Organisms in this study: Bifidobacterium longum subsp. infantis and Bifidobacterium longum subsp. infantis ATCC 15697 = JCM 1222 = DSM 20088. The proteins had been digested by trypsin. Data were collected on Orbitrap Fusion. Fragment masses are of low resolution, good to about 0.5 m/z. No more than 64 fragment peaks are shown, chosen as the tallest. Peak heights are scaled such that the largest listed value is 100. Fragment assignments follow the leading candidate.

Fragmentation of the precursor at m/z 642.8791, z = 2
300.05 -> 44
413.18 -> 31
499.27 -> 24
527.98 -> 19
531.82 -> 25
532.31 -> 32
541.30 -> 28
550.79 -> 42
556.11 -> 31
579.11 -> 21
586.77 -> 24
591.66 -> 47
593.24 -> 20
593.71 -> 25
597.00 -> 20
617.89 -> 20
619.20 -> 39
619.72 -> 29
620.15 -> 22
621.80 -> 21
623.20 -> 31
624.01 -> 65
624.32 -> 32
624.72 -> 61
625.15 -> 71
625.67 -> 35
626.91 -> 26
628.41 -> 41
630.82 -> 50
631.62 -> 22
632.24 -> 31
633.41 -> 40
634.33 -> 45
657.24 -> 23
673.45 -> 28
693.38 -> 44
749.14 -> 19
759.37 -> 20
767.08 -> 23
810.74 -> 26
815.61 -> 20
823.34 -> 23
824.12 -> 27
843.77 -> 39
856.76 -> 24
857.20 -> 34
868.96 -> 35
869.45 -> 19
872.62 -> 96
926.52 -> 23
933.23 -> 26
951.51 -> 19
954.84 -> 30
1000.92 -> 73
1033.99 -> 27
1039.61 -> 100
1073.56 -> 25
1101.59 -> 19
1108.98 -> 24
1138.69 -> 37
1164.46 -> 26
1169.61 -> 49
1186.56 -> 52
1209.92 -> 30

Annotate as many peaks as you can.
673.45: y(6)+, 815.61: y(8)+, 872.62: y(9)+, 550.79: y(11)++, 300.05: b(3)+, 413.18: b(4)+, 541.30: b(6)+, 926.52: b(10)+, 1039.61: b(11)+, 1138.69: b(12)+, 634.33: precursor-H2O++

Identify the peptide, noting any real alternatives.
1. AIDLGAANSLLVK | 85%
2. something unlisted | 15%

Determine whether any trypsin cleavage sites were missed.
None were missed.

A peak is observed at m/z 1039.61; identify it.
mz=1039.61; ion=b(11)+; description=the first 11 residues (AIDLGAANSLL), charge 1+

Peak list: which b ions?
b3, b4, b6, b10, b11 and b12.